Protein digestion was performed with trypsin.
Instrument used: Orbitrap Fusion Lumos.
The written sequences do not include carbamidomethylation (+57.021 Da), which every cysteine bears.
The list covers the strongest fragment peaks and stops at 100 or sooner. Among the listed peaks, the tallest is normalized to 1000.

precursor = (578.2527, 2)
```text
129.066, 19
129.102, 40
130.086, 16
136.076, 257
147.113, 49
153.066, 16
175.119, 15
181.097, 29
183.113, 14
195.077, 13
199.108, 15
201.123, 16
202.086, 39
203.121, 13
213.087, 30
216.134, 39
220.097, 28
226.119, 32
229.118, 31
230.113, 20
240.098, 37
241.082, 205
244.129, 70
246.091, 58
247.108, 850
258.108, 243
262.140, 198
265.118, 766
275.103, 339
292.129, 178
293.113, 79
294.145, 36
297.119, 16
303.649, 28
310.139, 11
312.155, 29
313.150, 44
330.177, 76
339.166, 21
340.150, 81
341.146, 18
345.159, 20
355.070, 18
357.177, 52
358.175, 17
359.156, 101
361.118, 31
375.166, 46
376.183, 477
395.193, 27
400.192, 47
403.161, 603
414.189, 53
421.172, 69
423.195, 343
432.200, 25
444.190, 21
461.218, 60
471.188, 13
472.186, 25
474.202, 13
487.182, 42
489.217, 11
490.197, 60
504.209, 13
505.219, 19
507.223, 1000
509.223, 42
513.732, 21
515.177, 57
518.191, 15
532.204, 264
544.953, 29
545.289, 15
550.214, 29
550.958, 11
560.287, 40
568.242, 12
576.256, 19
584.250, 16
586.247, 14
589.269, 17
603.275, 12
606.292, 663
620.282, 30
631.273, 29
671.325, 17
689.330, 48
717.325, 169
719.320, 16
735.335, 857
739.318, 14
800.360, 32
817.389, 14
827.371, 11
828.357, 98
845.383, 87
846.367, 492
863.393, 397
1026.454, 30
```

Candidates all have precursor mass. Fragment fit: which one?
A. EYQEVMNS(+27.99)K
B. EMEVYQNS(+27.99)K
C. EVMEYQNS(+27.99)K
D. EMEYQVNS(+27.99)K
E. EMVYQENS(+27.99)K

EYQEVMNS(+27.99)K, listed as A. Totals of matched b and y ions: 14 for A, 5 for B, 6 for C, 5 for D and 6 for E.

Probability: 90%
Identified fragments:
ion	m/z
y(1)-H2O	129.102
y(1)-NH3	130.086
immonium Y	136.076
y(1)	147.113
internal EV-CO	201.123
internal EV	229.118
internal QE-CO	230.113
internal QE-H2O	240.098
y(2)-H2O	244.129
internal MN	246.091
internal QE	258.108
y(2)	262.140
a(2)	265.118
b(2)-H2O	275.103
internal YQ	292.129
b(2)	293.113
y(5)^2+	303.649
internal QEV-H2O	339.166
internal VMN	345.159
internal QEV	357.177
y(3)-H2O	358.175
y(3)-NH3	359.156
internal MNS(+27.99)	361.118
y(3)	376.183
b(3)-H2O	403.161
b(3)	421.172
y(7)-H2O^2+	423.195
y(7)^2+	432.200
internal EVMN	474.202
y(4)-H2O	489.217
y(4)-NH3	490.197
y(8)-NH3^2+	505.219
y(4)	507.223
y(8)^2+	513.732
b(4)-H2O	532.204
b(4)	550.214
y(5)-NH3	589.269
y(5)	606.292
b(5)-H2O	631.273
y(6)-H2O	717.325
y(6)	735.335
y(7)-H2O	845.383
y(7)-NH3	846.367
y(7)	863.393
y(8)	1026.454